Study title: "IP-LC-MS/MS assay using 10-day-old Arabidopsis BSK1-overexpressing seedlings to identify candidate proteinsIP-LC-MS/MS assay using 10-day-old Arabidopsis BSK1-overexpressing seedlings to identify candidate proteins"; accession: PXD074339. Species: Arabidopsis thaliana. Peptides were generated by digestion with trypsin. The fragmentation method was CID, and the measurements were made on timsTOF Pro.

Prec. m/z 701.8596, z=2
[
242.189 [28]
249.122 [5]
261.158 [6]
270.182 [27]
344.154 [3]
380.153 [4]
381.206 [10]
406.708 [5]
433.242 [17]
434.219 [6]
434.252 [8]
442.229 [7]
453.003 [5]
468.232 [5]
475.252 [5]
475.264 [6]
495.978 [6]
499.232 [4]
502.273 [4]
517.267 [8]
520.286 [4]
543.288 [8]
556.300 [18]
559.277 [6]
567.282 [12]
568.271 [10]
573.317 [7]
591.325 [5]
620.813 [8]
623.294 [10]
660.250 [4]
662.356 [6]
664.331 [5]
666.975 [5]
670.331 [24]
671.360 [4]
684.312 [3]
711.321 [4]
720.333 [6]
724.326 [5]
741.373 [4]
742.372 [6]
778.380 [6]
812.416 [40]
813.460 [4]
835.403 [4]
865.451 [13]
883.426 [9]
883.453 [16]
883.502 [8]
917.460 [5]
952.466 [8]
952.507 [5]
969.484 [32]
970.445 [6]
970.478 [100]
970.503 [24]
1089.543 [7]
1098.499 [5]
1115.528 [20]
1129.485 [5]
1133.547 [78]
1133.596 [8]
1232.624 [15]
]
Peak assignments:
261.158 y2
556.300 y5
670.331 y6
741.373 y7
812.416 y8
406.708 y8++
883.426 y9
442.229 y9++
970.478 y10
1133.547 y11
567.282 y11++
1232.624 y12
270.182 b2
433.242 b3
520.286 b4
591.325 b5
662.356 b6
468.232 y4-NH3
724.326 y7-NH3
865.451 y9-H2O
952.466 y10-H2O
1115.528 y11-H2O
502.273 b4-H2O
573.317 b5-H2O
242.189 a2
Proposed peptide: [Carbamidomethyl]-LVYSAAANASHNK [fairly confident]
Calculated mass: 1401.7001 Da; Precursor error: +3.3 ppm; Matched intensity: 62%; Bonds covered: 9 of 12; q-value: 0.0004; Taxon: Arabidopsis thaliana; Measured neutral mass: 1401.705 Da; Order not shown by the fragments: A9-H11, N12-K13